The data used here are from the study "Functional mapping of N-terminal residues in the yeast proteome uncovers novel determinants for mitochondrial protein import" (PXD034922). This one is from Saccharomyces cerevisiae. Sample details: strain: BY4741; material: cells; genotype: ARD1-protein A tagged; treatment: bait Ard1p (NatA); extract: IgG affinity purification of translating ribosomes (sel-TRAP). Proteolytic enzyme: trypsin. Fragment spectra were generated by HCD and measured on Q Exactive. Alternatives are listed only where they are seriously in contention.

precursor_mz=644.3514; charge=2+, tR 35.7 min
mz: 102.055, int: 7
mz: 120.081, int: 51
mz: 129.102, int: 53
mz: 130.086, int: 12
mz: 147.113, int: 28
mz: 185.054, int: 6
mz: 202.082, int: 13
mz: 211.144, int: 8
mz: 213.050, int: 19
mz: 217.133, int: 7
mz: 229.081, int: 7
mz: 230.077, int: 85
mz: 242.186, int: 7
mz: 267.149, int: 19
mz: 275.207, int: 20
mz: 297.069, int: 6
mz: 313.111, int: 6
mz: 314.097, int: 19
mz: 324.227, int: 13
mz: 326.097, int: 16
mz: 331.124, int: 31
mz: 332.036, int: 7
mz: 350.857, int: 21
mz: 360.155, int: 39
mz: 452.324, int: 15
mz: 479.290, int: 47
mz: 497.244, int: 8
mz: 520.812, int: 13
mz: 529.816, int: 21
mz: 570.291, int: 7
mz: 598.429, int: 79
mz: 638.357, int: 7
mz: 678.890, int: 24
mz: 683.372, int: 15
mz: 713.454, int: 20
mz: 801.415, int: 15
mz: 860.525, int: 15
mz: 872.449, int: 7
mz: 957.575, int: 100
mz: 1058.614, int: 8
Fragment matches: imm. F 120.081, y1-H2O 129.102, y1-NH3 130.086, y1 147.113, a2 202.082, internal-PI 211.144, b2-NH3 213.050, b2 230.077, internal-LK 242.186, y2 275.207, b3-H2O 313.111, b3-NH3 314.097, internal-PIL 324.227, b3 331.124, internal-PFD 360.155, internal-PILK 452.324, y8++ 479.290, y9-H2O++ 520.812, y9++ 529.816, internal-PFDPI 570.291, y5 598.429, internal-PFDPIL 683.372, y6 713.454, y7 860.525, y8 957.575, y9 1058.614
Shortlist:
1. NDTPFDPILKK - near certain
Mods: none | Molecular formula: C59H94N14O18 | Calculated mass: 1286.6871 Da | Mass error: +0.9 ppm | Matched intensity: 83% | Bonds covered: 7 of 10 | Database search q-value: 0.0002 | Source protein: N-terminal acetyltransferase A complex subunit NAT1 (NAT1, P12945) | Residues: 761-771